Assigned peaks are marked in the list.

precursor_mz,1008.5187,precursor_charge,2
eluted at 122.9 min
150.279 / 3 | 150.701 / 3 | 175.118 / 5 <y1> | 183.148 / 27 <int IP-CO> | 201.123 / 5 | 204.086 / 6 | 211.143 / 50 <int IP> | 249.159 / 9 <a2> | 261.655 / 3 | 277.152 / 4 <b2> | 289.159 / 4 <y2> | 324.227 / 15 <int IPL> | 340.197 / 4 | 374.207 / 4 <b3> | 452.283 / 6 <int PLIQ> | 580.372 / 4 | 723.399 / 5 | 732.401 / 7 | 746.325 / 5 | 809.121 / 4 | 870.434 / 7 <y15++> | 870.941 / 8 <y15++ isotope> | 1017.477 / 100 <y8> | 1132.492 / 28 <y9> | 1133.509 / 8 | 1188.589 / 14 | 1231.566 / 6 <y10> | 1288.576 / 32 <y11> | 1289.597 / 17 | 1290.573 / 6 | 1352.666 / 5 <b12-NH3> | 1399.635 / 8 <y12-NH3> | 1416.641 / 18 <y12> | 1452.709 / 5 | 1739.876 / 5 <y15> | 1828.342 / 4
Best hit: YIPLIQGVDPC[Carbamidomethyl]LQTENR [high]
Chemical formula: C88H142N24O28S; Calculated monoisotopic mass: 2015.0146 Da; Cleavages seen: 9 of 16; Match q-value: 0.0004; Protein: Disco interacting protein 2 homolog A (Dip2a, D3Z7D3); Position in protein: 49-65

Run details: The origin of the sample is Mus musculus. Sample conditions: material: whole brain; genotype: microglia-specific Grb2 knockout (Cx3cr1-Cre Grb2 fl/fl); health: hydrocephalus. The protease used was trypsin. Mass spectrometer Q Exactive Plus, fragmentation HCD.